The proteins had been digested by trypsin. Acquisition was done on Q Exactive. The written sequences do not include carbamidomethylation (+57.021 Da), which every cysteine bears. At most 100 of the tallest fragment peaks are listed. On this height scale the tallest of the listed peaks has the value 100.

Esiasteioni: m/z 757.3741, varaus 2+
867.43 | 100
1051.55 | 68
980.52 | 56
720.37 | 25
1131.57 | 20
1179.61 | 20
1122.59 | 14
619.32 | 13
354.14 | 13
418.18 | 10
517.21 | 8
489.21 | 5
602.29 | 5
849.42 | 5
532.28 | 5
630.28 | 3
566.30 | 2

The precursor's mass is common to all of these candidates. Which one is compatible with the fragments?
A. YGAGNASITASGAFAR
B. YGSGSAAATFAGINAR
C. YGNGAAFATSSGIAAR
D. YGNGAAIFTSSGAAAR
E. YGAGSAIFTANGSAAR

Which one? D, YGNGAAIFTSSGAAAR.

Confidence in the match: 0.99
Assigned peaks:
532.28	y6
619.32	y7
720.37	y8
867.43	y9
980.52	y10
1051.55	y11
1122.59	y12
1179.61	y13
602.29	y7-17
849.42	y9-18
517.21	b6-17
630.28	b7-17